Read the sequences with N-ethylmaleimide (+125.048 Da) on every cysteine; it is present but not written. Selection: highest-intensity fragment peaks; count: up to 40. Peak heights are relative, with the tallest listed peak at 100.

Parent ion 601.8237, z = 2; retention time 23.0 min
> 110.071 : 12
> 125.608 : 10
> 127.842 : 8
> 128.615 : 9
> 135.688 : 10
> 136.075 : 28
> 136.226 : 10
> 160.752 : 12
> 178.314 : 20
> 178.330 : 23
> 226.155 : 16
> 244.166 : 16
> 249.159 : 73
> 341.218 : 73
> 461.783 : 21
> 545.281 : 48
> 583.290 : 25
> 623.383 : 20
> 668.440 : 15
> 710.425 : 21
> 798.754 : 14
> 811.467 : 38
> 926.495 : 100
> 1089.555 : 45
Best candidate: IYDTSGPKPPK (prob. 0.99)
Calculated mass: 1201.6343 Da
Precursor mass error: -1.2 ppm
Explained intensity: 72%
Backbone bonds with an ion: 7 of 10
Residues the ladder does not order: G6-K8, P10-K11
Peak labels: [(136.075, "Imm-Y"), (226.155, "y2-H2O"), (244.166, "y2"), (249.159, "a2"), (341.218, "y3"), (545.281, "y10^2+"), (623.383, "y6"), (710.425, "y7"), (811.467, "y8"), (926.495, "y9"), (1089.555, "y10")]

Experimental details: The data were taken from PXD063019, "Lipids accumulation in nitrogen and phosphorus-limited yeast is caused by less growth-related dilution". The study covers Yarrowia lipolytica and Rhodotorula toruloides. Cryomilled cells lysed in SDS, reduced, NEM-alkylated, methanol-chloroform precipitated, UPS2 spiked, LysC/trypsin digested, medium-pH reverse-phase fractionated into 24 fractions; label-free DDA on nLC-1200 with Orbitrap Fusion Lumos, 90-min gradient. Sample details: strain: IFO0880; material: cells; method: label-free data-dependent acquisition, Orbitrap Fusion Lumos. The protein sample was treated with trypsin for digestion. These are HCD spectra.